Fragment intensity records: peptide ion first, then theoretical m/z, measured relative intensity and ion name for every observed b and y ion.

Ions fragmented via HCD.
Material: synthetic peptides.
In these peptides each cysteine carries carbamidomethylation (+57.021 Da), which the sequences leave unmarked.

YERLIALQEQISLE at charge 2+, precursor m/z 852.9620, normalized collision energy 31
148.060(320) <y1>
261.145(599) <y2>
348.177(260) <y3>
449.214(150) <b3>
494.285(210) <b8++>
558.806(290) <b9++>
562.298(150) <b4>
589.319(80) <y5>
622.835(220) <b10++>
675.382(879) <b5>
679.377(170) <b11++>
722.893(100) <b12++>
746.420(669) <b6>
859.504(999) <b7>
987.562(829) <b8>
1116.605(659) <b9>
1244.663(799) <b10>
1357.747(410) <b11>
1444.779(250) <b12>

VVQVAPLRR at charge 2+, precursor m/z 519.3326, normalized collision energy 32
175.119(999) <y1>
199.144(350) <b2>
271.182(100) <y4++>
306.701(100) <y5++>
327.203(889) <b3>
356.235(70) <y6++>
420.264(879) <y7++>
426.271(160) <b4>
469.798(509) <y8++>
541.357(599) <y4>
612.394(450) <y5>
711.462(320) <y6>
839.521(290) <y7>

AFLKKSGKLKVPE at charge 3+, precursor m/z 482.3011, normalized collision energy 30
148.060(78) <y1>
219.113(219) <b2>
245.113(999) <y2>
332.197(31) <b3>
344.182(47) <y3>
429.258(16) <y8++>
430.771(94) <b8++>
472.277(31) <y4>
487.313(16) <b9++>
493.306(94) <y9++>
551.361(78) <b10++>
557.353(203) <y10++>
585.361(47) <y5>
600.895(375) <b11++>
613.895(531) <y11++>
687.429(62) <y12++>
857.509(47) <y8>
985.604(31) <y9>

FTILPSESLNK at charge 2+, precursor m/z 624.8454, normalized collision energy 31
147.113(10) <y1>
249.123(240) <b2>
261.156(60) <y2>
362.207(140) <b3>
374.240(30) <y3>
387.703(150) <y7++>
444.245(40) <y8++>
461.272(70) <y4>
475.292(30) <b4>
590.314(30) <y5>
677.346(50) <y6>
774.399(999) <y7>
887.483(230) <y8>
1000.567(130) <y9>
1101.615(20) <y10>
1102.578(10) <b10>

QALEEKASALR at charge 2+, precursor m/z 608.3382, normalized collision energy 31
175.119(340) <y1>
200.103(480) <b2>
288.203(70) <y2>
313.187(390) <b3>
323.206(70) <y6++>
359.240(90) <y3>
387.727(200) <y7++>
442.230(100) <b4>
446.272(420) <y4>
452.248(150) <y8++>
508.790(869) <y9++>
517.309(929) <y5>
544.309(470) <y10++>
571.272(50) <b5>
645.404(739) <y6>
770.404(60) <b7>
774.447(929) <y7>
903.489(999) <y8>
1016.573(839) <y9>
1087.611(100) <y10>

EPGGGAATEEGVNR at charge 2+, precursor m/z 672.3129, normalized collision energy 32
175.119(116) <y1>
227.103(21) <b2>
289.162(126) <y2>
445.252(337) <y4>
469.204(32) <b6>
574.294(305) <y5>
607.792(168) <y13++>
703.337(358) <y6>
804.385(852) <y7>
875.422(999) <y8>
946.459(347) <y9>
1003.480(242) <y10>
1060.502(95) <y11>
1117.523(284) <y12>

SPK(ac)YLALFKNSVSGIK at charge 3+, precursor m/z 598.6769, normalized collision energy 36
147.113(629) <y1>
185.092(150) <b2>
260.197(70) <y2>
317.218(150) <y3>
355.198(559) <b3>
404.250(360) <y4>
408.237(60) <b7++>
416.748(150) <y8++>
490.282(130) <y9++>
503.319(130) <y5>
518.261(180) <b4>
546.824(40) <y10++>
582.343(300) <y11++>
590.351(330) <y6>
602.840(20) <b10++>
631.345(240) <b5>
638.885(150) <y12++>
702.382(290) <b6>
704.394(999) <y7>
720.417(200) <y13++>
805.469(190) <y14++>
815.466(150) <b7>
832.489(480) <y8>
853.996(20) <y15++>
962.535(50) <b8>
979.557(390) <y9>
1092.641(150) <y10>
1163.678(370) <y11>
1276.762(60) <y12>
1439.826(50) <y13>